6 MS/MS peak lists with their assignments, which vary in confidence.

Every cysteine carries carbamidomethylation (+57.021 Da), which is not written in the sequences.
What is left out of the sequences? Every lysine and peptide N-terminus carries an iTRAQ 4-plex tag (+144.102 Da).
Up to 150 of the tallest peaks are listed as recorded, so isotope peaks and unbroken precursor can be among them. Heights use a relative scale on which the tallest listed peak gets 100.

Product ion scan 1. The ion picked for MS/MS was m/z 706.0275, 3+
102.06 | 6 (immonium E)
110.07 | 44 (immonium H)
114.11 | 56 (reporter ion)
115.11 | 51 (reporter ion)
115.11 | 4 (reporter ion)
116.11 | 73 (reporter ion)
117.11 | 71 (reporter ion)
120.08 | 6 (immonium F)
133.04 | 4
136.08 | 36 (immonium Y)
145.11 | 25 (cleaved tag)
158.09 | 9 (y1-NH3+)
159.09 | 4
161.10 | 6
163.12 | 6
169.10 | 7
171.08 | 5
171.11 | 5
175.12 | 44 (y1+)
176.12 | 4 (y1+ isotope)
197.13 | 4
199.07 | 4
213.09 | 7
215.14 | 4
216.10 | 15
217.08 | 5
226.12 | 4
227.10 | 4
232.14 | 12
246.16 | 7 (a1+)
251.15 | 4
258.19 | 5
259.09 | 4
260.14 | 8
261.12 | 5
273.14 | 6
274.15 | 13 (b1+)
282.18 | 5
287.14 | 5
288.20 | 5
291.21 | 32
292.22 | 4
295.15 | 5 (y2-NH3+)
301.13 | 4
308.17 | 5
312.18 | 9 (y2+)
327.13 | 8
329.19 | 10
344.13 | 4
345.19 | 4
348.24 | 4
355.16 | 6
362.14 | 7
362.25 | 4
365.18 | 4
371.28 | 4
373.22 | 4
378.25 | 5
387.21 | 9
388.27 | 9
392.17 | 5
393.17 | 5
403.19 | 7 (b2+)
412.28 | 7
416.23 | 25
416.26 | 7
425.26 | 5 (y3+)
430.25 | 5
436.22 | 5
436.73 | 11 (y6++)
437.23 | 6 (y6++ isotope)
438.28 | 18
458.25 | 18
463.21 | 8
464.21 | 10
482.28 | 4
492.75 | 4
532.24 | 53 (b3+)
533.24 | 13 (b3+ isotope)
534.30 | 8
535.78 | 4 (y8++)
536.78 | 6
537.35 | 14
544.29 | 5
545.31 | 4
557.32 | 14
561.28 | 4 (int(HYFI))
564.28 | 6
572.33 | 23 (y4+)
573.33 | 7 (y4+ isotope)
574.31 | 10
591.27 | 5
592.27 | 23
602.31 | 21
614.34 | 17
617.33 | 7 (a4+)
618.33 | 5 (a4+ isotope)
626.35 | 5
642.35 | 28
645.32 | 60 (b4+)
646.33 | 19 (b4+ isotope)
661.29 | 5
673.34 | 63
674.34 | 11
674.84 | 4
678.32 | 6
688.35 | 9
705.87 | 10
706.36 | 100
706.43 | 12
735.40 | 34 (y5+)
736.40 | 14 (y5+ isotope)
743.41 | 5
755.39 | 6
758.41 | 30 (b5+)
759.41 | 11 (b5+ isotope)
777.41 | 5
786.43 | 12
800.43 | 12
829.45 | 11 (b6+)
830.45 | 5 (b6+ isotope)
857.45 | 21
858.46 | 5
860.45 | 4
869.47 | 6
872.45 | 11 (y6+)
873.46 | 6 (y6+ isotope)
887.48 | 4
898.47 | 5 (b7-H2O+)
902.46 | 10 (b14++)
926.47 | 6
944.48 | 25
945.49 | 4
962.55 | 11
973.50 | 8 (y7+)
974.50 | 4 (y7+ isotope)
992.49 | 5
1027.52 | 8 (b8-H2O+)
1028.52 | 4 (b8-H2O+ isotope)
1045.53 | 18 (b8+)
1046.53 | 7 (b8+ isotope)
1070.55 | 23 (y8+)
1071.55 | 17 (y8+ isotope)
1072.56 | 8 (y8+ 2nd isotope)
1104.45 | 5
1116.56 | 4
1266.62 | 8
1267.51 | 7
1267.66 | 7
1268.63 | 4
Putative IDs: {"EEEILASEPTHYFIHR with an M+1 precursor": 0.99}
Explained intensity: 49%
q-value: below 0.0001
Protein match: Fibrous sheath-interacting protein 2 (Fsip2, A2ARZ3)
Position in protein: 6867-6882
Measured neutral mass: 2115.061 Da (M+1 peak)

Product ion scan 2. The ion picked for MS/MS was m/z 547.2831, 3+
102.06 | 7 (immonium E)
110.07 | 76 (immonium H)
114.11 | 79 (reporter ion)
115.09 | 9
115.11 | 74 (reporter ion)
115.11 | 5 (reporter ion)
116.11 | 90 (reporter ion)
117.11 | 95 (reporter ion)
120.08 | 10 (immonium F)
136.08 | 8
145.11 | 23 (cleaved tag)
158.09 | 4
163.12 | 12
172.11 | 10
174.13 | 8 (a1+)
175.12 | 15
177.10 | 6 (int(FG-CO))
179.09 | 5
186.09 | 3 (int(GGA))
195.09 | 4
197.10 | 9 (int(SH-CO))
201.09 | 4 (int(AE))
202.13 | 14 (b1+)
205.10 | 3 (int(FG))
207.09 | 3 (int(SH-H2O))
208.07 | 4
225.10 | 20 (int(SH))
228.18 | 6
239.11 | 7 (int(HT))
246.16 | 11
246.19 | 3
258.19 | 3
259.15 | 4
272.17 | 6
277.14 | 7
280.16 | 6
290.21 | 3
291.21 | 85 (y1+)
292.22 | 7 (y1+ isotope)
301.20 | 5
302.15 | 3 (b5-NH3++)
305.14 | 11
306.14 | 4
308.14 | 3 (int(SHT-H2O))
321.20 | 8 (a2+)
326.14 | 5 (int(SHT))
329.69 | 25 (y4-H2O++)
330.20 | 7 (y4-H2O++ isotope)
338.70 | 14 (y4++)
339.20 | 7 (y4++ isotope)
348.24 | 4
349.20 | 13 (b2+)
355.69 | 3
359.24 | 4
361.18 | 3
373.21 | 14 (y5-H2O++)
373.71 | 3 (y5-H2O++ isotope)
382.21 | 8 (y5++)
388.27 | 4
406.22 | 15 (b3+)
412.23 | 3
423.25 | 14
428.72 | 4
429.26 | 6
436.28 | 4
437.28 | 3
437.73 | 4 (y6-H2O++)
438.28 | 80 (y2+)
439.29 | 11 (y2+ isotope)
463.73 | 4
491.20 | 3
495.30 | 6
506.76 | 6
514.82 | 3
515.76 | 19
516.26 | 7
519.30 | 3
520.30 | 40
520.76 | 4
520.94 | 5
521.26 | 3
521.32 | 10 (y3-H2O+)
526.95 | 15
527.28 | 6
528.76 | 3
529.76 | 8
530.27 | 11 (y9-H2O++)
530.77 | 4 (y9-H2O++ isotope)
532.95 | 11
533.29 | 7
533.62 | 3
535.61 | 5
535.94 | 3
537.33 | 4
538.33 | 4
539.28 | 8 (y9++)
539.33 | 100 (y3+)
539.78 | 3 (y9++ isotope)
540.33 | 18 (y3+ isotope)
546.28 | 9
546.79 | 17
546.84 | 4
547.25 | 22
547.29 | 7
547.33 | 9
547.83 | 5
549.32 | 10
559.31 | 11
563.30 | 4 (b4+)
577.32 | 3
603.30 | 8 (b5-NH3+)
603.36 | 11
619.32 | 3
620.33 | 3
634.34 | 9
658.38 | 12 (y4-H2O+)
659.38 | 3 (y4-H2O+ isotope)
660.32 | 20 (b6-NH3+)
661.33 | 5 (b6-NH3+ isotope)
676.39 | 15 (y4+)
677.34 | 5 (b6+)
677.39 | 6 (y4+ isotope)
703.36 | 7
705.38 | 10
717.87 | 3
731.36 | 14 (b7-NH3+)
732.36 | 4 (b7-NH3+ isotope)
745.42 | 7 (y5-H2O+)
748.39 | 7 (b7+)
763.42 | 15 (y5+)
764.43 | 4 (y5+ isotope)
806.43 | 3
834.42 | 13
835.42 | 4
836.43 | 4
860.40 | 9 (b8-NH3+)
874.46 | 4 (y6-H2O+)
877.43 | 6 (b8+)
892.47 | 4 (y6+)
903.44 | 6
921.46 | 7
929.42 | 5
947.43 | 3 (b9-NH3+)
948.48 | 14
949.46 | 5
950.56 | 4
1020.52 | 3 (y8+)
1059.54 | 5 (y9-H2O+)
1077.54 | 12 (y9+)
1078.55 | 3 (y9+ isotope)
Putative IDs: {"GFGR[Deamidated]GGAESHTFK": 0.90}
Error: -5.1 ppm
Explained intensity: 67%
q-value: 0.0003
Protein match: Cysteine-rich protein 1 (Crip1, P63254)
Position in protein: 65-77
Measured neutral mass: 1638.827 Da

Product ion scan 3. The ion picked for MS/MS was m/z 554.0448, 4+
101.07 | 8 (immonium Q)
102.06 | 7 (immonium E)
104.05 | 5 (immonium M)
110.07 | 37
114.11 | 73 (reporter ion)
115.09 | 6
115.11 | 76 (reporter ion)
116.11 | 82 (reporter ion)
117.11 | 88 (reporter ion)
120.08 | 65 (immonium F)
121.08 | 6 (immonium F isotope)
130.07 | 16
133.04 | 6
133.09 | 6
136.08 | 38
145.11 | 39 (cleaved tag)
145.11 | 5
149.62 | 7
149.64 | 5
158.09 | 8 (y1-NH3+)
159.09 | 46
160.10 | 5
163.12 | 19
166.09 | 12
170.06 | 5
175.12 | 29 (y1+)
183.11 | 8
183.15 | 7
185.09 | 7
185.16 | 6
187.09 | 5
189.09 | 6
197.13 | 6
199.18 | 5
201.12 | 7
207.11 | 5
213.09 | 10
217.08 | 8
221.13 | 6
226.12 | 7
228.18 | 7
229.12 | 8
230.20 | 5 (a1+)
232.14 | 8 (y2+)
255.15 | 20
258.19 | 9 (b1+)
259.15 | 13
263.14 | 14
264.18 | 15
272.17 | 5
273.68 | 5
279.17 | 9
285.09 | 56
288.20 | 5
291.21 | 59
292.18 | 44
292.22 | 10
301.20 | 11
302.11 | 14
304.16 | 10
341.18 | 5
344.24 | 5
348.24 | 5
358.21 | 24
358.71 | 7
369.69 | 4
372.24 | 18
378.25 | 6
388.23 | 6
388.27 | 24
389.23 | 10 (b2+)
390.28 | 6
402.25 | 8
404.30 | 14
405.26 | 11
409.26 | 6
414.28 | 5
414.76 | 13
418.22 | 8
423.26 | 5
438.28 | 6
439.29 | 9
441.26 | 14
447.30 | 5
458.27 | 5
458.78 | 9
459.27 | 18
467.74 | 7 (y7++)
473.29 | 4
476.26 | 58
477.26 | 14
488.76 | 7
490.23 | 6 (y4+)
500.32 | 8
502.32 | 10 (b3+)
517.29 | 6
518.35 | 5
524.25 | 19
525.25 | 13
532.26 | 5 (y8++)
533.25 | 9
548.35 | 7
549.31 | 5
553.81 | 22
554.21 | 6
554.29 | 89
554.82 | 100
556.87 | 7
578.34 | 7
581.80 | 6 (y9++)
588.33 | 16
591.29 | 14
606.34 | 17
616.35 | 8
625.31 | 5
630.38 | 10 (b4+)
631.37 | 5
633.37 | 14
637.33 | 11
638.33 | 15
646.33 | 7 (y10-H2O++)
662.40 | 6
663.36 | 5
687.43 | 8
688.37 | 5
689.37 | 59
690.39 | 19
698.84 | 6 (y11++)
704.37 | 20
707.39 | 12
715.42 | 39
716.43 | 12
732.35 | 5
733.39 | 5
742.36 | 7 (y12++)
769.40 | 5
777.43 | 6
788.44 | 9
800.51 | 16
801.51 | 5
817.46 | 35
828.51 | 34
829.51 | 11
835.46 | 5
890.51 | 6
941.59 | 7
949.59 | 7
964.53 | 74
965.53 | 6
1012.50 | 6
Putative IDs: {"LMIQVSSFVEGKDEEGR with an M+1 precursor": 0.90}
Explained intensity: 25%
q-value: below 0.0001
Protein match: Bestrophin-1 (Best1, O88870)
Position in protein: 106-122
Measured neutral mass: 2212.150 Da (M+1 peak)

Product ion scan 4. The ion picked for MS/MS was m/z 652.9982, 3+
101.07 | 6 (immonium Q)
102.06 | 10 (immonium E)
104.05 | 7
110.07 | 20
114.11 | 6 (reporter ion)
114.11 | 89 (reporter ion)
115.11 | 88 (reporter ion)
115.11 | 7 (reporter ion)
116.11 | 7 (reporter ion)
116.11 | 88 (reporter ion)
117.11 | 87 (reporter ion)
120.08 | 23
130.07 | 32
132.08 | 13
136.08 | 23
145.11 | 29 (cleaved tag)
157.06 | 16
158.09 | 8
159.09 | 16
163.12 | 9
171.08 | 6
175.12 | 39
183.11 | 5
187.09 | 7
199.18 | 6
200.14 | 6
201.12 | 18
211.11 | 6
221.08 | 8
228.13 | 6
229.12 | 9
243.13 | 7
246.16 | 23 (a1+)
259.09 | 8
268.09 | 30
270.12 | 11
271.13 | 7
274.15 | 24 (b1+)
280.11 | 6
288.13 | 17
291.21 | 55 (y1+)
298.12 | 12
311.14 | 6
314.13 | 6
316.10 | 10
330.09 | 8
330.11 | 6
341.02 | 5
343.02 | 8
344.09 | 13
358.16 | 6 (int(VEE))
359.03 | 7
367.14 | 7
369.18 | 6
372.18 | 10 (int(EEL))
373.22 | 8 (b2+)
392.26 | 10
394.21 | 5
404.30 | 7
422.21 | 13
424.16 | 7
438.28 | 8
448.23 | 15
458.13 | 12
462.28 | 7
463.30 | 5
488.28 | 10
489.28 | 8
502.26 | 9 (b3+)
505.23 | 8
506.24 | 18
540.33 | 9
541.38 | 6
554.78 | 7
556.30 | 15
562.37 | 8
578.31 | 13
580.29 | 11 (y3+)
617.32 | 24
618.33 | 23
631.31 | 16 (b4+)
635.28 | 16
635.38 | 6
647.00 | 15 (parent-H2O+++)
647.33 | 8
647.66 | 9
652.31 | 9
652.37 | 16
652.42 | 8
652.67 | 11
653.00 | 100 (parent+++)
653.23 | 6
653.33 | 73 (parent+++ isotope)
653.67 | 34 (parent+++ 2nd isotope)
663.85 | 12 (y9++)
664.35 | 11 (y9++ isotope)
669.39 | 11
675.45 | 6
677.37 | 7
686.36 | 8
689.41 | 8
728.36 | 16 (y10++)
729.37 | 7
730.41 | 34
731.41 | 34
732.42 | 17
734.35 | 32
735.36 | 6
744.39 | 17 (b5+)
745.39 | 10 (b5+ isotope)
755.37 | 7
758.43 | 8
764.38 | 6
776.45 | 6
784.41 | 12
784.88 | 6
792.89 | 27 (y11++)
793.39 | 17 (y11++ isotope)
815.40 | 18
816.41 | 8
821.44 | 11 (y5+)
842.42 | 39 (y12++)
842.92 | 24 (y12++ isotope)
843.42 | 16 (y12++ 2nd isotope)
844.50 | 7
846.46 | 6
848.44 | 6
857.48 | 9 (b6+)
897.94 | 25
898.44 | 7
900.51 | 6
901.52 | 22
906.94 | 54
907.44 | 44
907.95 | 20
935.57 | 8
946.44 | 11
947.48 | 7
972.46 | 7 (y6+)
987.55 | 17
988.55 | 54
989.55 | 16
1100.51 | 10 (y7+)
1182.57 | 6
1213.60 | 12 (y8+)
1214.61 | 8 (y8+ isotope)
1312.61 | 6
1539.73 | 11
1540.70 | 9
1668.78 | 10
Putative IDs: {"EVEELLQEIQCEK, carrying a sodium ion in place of a proton (+21.982 Da) at an undetermined site": 0.90}
Measured neutral mass: 1955.973 Da

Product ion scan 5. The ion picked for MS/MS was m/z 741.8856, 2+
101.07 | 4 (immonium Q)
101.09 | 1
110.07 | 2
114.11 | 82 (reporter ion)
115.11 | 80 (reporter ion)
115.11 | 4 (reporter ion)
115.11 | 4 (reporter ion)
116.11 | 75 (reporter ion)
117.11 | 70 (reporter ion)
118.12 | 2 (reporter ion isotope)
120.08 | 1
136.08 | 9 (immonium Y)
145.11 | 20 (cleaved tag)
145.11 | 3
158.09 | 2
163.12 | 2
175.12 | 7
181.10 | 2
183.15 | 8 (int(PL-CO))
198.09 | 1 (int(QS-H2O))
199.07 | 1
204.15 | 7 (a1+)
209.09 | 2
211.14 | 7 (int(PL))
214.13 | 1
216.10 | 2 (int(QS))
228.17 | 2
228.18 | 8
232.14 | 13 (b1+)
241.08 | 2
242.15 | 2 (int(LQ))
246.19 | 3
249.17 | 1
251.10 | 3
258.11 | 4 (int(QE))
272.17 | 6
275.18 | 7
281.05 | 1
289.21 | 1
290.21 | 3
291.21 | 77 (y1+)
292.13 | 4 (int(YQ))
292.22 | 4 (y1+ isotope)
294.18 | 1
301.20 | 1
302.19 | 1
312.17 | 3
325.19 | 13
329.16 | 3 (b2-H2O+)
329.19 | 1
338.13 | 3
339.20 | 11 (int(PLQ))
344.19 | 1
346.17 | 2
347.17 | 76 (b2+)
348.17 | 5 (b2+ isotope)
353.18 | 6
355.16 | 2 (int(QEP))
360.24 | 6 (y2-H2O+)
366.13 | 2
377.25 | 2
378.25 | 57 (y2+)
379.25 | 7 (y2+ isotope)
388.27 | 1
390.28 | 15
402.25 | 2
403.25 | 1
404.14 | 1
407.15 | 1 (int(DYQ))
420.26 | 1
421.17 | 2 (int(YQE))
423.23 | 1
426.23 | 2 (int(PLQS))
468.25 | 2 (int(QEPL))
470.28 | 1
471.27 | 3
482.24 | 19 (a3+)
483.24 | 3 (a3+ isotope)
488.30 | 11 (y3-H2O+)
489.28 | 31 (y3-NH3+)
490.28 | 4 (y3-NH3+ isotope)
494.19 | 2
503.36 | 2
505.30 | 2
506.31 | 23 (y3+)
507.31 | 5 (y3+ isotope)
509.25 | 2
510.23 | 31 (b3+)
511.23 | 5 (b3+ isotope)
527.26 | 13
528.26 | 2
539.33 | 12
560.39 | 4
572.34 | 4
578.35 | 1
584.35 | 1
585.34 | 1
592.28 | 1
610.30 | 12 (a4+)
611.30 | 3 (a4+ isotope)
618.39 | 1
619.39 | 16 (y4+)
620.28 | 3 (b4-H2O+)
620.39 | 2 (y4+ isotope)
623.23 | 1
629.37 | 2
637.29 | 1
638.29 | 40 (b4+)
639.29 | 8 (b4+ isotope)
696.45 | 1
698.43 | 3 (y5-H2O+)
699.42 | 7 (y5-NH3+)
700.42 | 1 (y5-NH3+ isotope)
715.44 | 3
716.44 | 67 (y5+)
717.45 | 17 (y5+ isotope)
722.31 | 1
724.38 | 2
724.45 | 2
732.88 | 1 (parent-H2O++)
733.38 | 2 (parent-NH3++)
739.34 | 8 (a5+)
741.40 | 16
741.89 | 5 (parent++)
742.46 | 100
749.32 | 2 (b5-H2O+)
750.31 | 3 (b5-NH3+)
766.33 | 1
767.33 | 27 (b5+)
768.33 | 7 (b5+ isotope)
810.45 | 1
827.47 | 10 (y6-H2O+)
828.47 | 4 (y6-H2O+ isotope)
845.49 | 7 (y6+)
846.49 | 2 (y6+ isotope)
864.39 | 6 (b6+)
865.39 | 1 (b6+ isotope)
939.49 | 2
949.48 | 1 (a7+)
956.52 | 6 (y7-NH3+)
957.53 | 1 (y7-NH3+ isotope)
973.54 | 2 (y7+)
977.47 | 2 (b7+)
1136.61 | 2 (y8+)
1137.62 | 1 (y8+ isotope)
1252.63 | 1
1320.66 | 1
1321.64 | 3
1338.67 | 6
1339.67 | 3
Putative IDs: {"SDYQEPLQSK": 0.99}
Error: -2.6 ppm
Explained intensity: 77%
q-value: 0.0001
Protein match: Beta-defensin 42 (Defb48, Q3UW22)
Position in protein: 76-85
Measured neutral mass: 1481.757 Da
Termini: one end was not made by the enzyme

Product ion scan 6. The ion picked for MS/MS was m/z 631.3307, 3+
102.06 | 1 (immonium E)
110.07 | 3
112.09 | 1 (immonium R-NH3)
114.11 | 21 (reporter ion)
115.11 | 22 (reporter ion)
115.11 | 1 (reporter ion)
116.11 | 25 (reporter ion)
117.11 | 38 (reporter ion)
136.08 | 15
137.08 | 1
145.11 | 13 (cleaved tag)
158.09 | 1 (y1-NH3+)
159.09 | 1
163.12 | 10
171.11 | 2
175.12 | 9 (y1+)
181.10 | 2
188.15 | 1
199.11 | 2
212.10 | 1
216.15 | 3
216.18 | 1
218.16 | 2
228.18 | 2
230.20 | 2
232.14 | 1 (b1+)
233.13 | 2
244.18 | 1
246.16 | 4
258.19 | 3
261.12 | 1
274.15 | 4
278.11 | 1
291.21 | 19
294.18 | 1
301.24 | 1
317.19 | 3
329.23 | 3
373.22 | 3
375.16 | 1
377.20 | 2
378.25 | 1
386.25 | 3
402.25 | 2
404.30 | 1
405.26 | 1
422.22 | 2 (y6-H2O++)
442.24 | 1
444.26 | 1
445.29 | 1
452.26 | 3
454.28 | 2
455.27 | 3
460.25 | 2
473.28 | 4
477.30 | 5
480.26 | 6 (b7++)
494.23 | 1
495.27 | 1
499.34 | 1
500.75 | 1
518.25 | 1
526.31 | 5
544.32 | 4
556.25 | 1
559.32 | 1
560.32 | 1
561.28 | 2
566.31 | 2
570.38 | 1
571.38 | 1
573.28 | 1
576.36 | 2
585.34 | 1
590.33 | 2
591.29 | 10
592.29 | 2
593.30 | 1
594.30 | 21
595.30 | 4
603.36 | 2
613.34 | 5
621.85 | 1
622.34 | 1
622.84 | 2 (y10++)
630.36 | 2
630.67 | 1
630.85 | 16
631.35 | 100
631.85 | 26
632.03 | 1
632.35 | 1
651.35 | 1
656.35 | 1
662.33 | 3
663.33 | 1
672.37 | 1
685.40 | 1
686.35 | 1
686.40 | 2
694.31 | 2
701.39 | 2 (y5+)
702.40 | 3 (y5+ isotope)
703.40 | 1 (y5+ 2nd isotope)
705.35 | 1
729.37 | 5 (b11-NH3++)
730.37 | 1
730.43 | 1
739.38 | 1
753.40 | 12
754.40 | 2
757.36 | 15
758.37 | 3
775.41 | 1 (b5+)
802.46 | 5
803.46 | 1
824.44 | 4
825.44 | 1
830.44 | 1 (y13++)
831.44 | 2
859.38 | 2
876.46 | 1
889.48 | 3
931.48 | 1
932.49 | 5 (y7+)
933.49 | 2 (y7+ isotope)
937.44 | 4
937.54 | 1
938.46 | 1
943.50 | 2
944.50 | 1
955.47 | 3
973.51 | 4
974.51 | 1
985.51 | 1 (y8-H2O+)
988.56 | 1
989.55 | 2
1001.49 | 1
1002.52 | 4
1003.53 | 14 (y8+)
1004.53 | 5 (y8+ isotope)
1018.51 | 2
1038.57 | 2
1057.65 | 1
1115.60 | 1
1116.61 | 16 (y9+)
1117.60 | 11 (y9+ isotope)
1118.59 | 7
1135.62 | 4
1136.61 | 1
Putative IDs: {"SMRQQLAACRQELR with an M+1 precursor": 0.40, "other": 0.60}
Measured neutral mass: 1890.970 Da (M+1 peak)

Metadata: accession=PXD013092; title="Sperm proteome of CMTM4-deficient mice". The analysed material came from Mus musculus. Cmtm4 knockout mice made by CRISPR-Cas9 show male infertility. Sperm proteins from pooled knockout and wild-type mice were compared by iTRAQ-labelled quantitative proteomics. Experimental condition: material: sperm; itraq mix: Cmtm4 knockout and wild type. Cleavage enzyme: trypsin. Analysis was carried out on Q Exactive.